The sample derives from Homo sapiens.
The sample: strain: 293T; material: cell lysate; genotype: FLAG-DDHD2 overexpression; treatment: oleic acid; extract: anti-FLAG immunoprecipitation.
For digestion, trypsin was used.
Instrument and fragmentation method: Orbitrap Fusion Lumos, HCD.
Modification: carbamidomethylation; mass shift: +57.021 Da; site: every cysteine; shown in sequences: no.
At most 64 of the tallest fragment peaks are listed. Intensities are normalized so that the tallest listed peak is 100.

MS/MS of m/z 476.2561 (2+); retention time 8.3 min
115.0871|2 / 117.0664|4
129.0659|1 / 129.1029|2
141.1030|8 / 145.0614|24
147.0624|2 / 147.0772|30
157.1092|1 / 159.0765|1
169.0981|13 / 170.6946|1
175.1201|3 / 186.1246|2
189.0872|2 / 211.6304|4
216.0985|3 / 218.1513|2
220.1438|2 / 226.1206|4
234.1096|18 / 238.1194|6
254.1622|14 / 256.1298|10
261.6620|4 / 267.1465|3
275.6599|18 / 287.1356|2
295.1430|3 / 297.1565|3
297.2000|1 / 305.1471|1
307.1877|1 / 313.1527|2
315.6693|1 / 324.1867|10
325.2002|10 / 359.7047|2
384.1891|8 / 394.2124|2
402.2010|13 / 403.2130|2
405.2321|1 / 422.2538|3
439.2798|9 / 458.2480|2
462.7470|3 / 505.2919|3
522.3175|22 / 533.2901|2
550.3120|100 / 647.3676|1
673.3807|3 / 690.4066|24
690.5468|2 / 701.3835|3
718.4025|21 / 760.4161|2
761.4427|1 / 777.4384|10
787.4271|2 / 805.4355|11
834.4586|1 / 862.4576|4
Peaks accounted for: 117.0664 is internal SG-28 | 129.0659 is y2-18 | 141.1030 is internal PA-28 | 145.0614 is internal SG | 147.0772 is y2 | 159.0765 is internal AS | 169.0981 is internal PA | 216.0985 is y3-18 | 226.1206 is internal PQ | 234.1096 is y3 | 238.1194 is internal PAS-18 | 254.1622 is b2 | 256.1298 is internal PAS | 267.1465 is b5-17^2 | 275.6599 is b5^2 | 287.1356 is y4-18 | 297.1565 is internal APQ | 305.1471 is y4 | 307.1877 is b3-18 | 313.1527 is internal PASG | 315.6693 is b6-17^2 | 324.1867 is b6^2 | 325.2002 is b3 | 359.7047 is b7^2 | 384.1891 is y5-18 | 394.2124 is b8-18^2 | 402.2010 is y5 | 422.2538 is b4 | 522.3175 is a5 | 533.2901 is b5-17 | 550.3120 is b5 | 647.3676 is b6 | 690.4066 is a7 | 701.3835 is b7-17 | 718.4025 is b7 | 777.4384 is a8 | 787.4271 is b8-18 | 805.4355 is b8 | 834.4586 is a9 | 862.4576 is b9
What it could be:
1) RPAPQPASGA (confidence 0.99)
Modified residues: none | Molecular formula: C40H66N14O13 | Bonds covered: 8 of 9 | Protein match: Triacylglycerol hydrolase DDHD2 (DDHD2, O94830) | Protein positions: 452-461 | Species: Homo sapiens | Precursor neutral mass: 950.498 Da | Residues the ladder does not order: R1-P2